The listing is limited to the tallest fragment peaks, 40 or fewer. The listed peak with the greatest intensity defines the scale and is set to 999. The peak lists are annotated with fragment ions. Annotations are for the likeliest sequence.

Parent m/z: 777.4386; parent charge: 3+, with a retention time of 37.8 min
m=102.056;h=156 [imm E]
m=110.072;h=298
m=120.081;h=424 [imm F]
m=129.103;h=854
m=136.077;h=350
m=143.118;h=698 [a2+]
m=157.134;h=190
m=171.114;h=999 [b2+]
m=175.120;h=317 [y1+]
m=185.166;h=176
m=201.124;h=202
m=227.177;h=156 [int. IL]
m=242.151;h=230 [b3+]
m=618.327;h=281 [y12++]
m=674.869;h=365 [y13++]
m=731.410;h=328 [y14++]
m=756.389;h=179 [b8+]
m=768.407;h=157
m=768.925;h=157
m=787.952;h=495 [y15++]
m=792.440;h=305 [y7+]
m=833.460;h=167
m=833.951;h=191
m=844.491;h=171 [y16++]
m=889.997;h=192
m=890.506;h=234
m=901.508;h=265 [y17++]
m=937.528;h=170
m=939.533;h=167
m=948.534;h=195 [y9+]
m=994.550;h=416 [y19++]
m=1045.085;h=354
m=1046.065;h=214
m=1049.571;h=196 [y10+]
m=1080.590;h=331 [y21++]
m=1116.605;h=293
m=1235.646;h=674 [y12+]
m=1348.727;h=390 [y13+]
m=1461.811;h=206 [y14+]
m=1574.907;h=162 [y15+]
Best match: VAATDANILILGETGVGKDVFAR (highly likely)
Theoretical neutral mass: 2329.2642 Da; Protein's organism: Nitratidesulfovibrio vulgaris; Neutral mass: 2329.294 Da; Residues the ladder does not order: V1-A2, D5-A6, G12-E13, G15-V16, G17-A22

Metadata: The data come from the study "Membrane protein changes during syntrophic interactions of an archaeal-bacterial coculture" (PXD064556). Species listed for the study: Nitratidesulfovibrio vulgaris str. Hildenborough and Methanococcus maripaludis S2. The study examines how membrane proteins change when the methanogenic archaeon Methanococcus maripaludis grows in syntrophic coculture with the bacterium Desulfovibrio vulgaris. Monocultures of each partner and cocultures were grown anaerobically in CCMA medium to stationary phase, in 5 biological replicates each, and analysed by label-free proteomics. The sample: material: whole cells; medium: CCMA medium, anaerobic, 37 °C; time: stationary phase. Cleavage enzyme: trypsin. MS2 spectra: HCD, acquired on Orbitrap Exploris 480.